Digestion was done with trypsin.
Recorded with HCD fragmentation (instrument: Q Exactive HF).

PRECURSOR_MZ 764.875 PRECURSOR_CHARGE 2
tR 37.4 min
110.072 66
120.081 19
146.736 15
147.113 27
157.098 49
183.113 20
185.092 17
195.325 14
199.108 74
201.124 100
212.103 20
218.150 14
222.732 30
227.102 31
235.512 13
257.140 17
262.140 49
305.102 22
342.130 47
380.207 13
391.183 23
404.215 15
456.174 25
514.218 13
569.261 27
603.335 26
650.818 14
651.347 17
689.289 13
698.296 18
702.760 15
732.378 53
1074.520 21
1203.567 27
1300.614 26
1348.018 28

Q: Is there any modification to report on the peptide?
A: No, there is none to report.

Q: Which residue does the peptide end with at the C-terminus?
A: It is lysine (K).

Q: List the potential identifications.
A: EVPEDNIELVEDK (secure)

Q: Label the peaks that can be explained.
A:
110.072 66 [?]
120.081 19 [?]
146.736 15 [?]
147.113 27 [y1]
157.098 49 [?]
183.113 20 [?]
185.092 17 [?]
195.325 14 [?]
199.108 74 [?]
201.124 100 [a2]
212.103 20 [?]
218.150 14 [?]
222.732 30 [?]
227.102 31 [?]
235.512 13 [?]
257.140 17 [?]
262.140 49 [y2]
305.102 22 [?]
342.130 47 [int(PED)]
380.207 13 [?]
391.183 23 [y3]
404.215 15 [?]
456.174 25 [int(PEDN)]
514.218 13 [?]
569.261 27 [?]
603.335 26 [y5]
650.818 14 [y11++]
651.347 17 [?]
689.289 13 [?]
698.296 18 [int(PEDNIE)]
702.760 15 [?]
732.378 53 [y6]
1074.520 21 [y9]
1203.567 27 [y10]
1300.614 26 [y11]
1348.018 28 [?]

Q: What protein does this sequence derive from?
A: Translation machinery-associated protein 22 (SMACR_00465, A0A8S9A0H2), residues 167 to 179.

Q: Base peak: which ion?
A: Ion: a2. m/z: 201.124. Corresponds to the first 2 residues (EV), charge 1+, minus CO.